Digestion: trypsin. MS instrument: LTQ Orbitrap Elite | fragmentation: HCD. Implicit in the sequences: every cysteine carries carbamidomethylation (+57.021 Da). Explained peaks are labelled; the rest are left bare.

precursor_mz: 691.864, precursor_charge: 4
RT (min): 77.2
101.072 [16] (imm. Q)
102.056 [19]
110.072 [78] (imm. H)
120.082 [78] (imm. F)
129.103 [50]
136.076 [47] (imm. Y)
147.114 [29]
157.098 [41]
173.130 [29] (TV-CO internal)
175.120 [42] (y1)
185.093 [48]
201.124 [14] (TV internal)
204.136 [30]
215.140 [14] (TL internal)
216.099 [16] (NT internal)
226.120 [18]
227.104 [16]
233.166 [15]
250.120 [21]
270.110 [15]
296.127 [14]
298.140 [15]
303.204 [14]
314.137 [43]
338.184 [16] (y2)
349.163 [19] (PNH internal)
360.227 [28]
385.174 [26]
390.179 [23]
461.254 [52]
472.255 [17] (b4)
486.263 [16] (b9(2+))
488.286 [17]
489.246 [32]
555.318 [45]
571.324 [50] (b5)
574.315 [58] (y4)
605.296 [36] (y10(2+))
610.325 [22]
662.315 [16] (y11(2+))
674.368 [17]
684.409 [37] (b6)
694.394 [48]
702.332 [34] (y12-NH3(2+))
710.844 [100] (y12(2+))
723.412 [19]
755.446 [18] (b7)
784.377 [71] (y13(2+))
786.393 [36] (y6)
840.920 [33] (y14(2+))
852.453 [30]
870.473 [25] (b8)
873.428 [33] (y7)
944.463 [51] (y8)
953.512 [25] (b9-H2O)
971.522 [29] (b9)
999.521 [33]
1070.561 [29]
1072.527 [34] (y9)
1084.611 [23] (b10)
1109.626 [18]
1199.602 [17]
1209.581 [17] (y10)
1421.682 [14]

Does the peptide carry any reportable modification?
Nope.

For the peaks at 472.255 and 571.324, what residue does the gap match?
Gap 99.069: valine (V), residue mass 99.068.

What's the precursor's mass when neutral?
2763.427 Da. Working: subtract the proton mass 1.00728 from the m/z, then multiply by 4.

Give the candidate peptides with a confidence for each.
KQNTVIADTLIFPNHQASPDHVYR
P(correct): 0.99
Could also be: none close
Looks chimeric with: SPEAFEIAQTYK (2+), giving y1 = 147.11 | b2 = 185.09 | b3 = 314.14 | b4 = 385.17 | y5 = 610.33 | y6 = 723.41 | y7 = 852.45 | y8 = 999.52 | y9 = 1070.56 | y10 = 1199.60